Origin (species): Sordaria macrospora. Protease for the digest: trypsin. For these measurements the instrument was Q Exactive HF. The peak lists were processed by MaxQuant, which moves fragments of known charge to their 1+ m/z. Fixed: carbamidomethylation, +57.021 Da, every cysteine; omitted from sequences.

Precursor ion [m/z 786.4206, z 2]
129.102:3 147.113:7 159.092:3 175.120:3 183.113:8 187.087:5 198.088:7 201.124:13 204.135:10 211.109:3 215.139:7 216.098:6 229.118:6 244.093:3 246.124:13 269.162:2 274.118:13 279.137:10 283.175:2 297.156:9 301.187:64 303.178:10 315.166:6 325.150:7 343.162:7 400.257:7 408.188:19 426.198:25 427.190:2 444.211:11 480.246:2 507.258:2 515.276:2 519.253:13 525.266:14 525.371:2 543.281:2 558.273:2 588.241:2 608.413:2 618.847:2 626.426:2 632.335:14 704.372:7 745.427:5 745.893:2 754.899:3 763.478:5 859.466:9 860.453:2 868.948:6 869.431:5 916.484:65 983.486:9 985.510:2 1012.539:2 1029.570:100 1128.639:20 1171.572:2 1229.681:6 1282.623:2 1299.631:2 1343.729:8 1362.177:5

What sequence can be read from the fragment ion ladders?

With a charge of 2+, the precursor at m/z 786.4206 amounts to 1570.827 Da as a neutral molecule.

y series (read from the C-terminus; start 19.018, water plus a proton):
y1 175.120: +156.102 = R
y2 303.178: +128.058 = Q
y4 519.253: +216.075 = perhaps D + T, or E + S (order unknown)
y5 632.335: +113.082 = L/I
y6 745.427: +113.092 = L/I
y7 859.466: +114.039 = N
y8 916.484: +57.018 = G
y9 1029.570: +113.086 = L/I
y10 1128.639: +99.069 = V
y11 1229.681: +101.042 = T
y12 1343.729: +114.048 = N
Remaining mass between the last y ion and MH+: 228.10 = perhaps D + L/I, or E + V, or M + P, or N + N (order unknown)

The b series is read from the N-terminus and starts from a proton (1.007):
b2 229.118: +228.111 = perhaps D + L/I, or E + V, or M + P (order unknown)
b3 343.162: +114.044 = N
b4 444.211: +101.049 = T
b5 543.281: +99.070 = V

What the steps support is [gap 228.111]NTVLGNLL[gap 216.075]QR; they leave the rest open. Read L as L or I.

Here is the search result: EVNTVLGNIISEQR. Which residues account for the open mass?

EV accounts for the 228.111 gap (calc. 228.111).
SE accounts for the 216.075 gap (calc. 216.075).
Its calculated mass is 1570.831 Da, and the precursor gives 1570.827.

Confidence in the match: very high
Ions assigned: y1+ = 175.120; int(NT-H2O) = 198.088; a2+ = 201.124; b2-H2O+ = 211.109; int(NT) = 216.098; b2+ = 229.118; y2+ = 303.178; a3+ = 315.166; b3-H2O+ = 325.150; b3+ = 343.162; b4-H2O+ = 426.198; b4+ = 444.211; y4+ = 519.253; b5-H2O+ = 525.266; b5+ = 543.281; y5+ = 632.335; y6+ = 745.427; y7+ = 859.466; y8+ = 916.484; y9-NH3+ = 1012.539; y9+ = 1029.570; y10+ = 1128.639; y11+ = 1229.681; y12+ = 1343.729